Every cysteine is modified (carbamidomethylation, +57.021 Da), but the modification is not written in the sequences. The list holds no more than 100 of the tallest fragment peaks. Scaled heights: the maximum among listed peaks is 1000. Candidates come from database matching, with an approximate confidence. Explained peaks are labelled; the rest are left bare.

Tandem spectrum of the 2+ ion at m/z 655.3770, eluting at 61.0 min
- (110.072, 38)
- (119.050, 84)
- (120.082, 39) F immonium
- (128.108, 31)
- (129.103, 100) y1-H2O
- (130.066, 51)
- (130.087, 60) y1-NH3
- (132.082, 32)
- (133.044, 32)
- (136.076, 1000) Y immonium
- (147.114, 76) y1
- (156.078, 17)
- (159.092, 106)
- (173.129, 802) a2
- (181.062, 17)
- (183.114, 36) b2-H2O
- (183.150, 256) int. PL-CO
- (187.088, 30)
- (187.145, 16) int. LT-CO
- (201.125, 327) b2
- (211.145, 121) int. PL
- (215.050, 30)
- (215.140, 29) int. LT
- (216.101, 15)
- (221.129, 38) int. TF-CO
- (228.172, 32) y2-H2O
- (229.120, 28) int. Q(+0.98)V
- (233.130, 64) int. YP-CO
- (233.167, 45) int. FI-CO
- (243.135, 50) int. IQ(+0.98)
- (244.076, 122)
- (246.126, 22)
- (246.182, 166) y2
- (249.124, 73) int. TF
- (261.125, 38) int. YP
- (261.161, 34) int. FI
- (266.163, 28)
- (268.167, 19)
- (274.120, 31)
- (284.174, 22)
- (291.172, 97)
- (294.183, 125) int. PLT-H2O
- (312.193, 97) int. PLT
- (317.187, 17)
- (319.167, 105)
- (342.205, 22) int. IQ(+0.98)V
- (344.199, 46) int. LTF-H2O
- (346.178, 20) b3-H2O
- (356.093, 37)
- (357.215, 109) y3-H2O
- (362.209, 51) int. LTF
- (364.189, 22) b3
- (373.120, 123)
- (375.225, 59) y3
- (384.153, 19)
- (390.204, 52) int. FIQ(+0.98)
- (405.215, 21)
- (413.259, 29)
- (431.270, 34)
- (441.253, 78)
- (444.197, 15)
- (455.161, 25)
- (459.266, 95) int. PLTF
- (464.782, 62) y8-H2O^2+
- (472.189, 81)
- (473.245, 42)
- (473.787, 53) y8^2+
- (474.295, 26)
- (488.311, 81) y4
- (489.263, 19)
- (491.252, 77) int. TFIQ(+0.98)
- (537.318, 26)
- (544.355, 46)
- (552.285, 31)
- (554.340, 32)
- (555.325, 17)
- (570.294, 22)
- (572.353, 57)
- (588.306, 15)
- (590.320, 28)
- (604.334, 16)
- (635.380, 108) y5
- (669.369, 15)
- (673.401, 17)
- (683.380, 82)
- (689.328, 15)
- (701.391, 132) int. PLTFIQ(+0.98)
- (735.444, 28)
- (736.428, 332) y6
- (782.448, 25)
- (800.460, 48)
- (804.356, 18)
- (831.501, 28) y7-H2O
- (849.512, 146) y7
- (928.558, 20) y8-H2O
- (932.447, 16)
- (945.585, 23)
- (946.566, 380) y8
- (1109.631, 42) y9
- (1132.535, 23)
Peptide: SLYPLTFIQ(+0.98)VK
Probability correct: 0.99
Other contenders: -
Molecular formula: C64H100N12O17
Calculated mass: 1308.7329 Da
Error: +5.0 ppm
Intensity explained: 73%
From protein: Beta-galactosidase (GLB1, P16278)
Residues whose order the peaks leave open: S1-L2

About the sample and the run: Origin (species): Homo sapiens. Protease: trypsin. Fragmented by HCD.